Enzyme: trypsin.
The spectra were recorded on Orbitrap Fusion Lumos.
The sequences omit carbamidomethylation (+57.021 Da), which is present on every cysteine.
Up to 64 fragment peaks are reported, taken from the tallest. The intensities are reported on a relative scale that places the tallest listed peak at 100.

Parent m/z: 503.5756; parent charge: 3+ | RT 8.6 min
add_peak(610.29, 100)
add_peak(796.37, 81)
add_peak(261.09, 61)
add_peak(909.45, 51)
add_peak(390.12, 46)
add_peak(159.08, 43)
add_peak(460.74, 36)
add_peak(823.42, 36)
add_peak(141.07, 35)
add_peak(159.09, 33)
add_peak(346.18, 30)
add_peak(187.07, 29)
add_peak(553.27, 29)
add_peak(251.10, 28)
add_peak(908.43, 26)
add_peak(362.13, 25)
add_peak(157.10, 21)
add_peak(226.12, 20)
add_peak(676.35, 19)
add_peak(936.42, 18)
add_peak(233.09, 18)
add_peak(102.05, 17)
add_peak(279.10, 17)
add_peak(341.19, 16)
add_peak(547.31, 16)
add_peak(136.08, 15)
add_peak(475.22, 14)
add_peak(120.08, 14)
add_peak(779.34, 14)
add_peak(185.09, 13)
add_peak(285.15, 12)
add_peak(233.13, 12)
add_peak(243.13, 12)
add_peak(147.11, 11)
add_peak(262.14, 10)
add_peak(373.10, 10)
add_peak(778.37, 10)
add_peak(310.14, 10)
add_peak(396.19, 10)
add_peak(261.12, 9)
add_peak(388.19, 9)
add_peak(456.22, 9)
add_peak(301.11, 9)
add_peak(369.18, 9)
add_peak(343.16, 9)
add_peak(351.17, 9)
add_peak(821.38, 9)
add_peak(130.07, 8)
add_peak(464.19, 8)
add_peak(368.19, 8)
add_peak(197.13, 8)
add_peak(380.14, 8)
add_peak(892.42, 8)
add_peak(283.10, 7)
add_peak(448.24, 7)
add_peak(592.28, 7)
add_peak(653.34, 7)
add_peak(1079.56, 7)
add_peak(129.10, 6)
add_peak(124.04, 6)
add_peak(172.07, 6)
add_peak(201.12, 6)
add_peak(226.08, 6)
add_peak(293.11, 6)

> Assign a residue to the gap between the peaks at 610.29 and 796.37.
gap=186.08; residue=tryptophan (W); residue mass=186.08

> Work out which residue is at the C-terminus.
K = lysine.

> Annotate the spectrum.
147.11 (y(1)); 341.19 (y(3)); 456.22 (y(4)); 553.27 (y(5)); 610.29 (y(6)); 796.37 (y(7)); 909.45 (y(8)); 1079.56 (y(10)); 187.07 (b(2)); 129.10 (y(1)-H2O); 592.28 (y(6)-H2O); 779.34 (y(7)-NH3); 892.42 (y(8)-NH3); 159.08 (a(2)); 283.10 (int(ENG-H2O)); 285.15 (int(NGL)); 301.11 (int(ENG)); 102.05 (imm E); 159.09 (imm W)

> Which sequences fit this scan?
GEENGLLWGPDGHK - confident

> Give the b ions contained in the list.
b2.